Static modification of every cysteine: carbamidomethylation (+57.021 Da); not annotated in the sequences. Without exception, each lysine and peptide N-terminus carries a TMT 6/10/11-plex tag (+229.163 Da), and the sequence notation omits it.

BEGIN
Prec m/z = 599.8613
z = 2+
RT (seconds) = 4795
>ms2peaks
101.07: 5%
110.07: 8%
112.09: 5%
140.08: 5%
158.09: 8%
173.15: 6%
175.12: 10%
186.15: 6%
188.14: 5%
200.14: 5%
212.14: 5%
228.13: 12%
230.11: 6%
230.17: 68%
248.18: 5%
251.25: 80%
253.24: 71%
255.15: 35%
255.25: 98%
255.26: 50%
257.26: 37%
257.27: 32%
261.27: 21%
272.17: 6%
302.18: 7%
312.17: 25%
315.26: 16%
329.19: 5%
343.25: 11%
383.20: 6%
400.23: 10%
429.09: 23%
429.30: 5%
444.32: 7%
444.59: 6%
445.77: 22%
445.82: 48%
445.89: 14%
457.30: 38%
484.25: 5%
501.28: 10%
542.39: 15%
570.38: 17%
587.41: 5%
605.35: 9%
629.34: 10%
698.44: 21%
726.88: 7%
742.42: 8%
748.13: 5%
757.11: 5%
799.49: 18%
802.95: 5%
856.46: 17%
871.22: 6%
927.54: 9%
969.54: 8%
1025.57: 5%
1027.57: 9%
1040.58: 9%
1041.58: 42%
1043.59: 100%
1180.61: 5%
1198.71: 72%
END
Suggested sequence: LNIQTAGPR, 0.99
Chemical formula: C49[13C]4H92N15[15N]O15
Calculated monoisotopic mass: 1197.7033 Da
Precursor mass error: +4.0 ppm
Intensity explained: 37%
Bonds covered: 8 of 8
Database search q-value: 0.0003
Taxon: Cyprinodon variegatus
Order taken from the database: none
Assigned peaks: imm(Q) = 101.07, imm(R-NH3) = 112.09, y1-NH3 = 158.09, y1 = 175.12, internal TAG = 230.11, intact tag = 230.17, y2-NH3 = 255.15, y2 = 272.17, y3-NH3 = 312.17, a1 = 315.26, y3 = 329.19, b1 = 343.25, y4-NH3 = 383.20, y4 = 400.23, a2 = 429.30, b2 = 457.30, y5-NH3 = 484.25, y5 = 501.28, a3 = 542.39, b3 = 570.38, y6 = 629.34, b4 = 698.44, y7 = 742.42, b5 = 799.49, y8 = 856.46, b7 = 927.54, prec = 1198.71

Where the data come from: The biological material was derived from Cyprinodon variegatus. Experimental condition: run type: fraction series; material: liver; sex: male; TMT mix: 5 ethinyl estradiol 100 ng/L pools and 5 solvent control (DMSO) pools; time: 7 days exposure. Peptides were produced with trypsin as the protease. Instrument: LTQ Orbitrap Elite.